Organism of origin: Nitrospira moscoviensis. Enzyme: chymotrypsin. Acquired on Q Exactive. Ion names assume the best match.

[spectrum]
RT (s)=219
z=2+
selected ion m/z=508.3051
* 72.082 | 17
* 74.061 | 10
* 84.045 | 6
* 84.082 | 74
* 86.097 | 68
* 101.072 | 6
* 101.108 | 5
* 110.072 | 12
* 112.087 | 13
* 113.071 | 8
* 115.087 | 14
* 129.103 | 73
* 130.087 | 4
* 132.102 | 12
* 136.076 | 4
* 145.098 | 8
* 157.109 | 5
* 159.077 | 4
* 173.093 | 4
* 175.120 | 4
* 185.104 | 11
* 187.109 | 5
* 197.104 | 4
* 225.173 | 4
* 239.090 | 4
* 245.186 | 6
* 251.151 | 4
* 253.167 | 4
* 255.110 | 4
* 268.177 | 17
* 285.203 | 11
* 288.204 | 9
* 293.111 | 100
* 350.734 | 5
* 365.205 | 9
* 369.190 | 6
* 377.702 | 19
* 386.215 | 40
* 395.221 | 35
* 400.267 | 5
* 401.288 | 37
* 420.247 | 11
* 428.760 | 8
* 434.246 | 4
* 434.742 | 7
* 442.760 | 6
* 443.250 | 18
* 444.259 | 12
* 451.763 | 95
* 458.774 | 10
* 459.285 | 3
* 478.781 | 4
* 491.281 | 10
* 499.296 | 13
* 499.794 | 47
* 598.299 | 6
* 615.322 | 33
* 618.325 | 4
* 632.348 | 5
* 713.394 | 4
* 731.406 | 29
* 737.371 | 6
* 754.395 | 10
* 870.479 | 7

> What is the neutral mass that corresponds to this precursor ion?
First m/z − 1.00728, then × 2: 1014.596 Da.

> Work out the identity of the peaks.
84.045 is Q-17 immonium; 84.082 is K-17 immonium; 86.097 is L/I immonium; 101.072 is Q immonium; 101.108 is a1; 112.087 is R-17 immonium; 132.102 is y1; 245.186 is y2; 268.177 is b2-17; 285.203 is b2; 377.702 is b6-17^2+; 386.215 is b6^2+; 401.288 is y3; 434.246 is b7-17^2+; 442.760 is b7^2+; 444.259 is y7^2+; 499.296 is prec-18^2+; 499.794 is prec-17^2+; 598.299 is b5-17; 615.322 is b5; 713.394 is y6-18; 731.406 is y6; 754.395 is b6-17; 870.479 is y7-17

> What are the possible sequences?
KRSQDRIL
Conf.: 99%

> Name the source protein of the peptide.
ATP synthase gamma chain (atpG, A0A0K2G6Y5), residues 33 to 40.

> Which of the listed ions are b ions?
b2, b5, b6 and b7.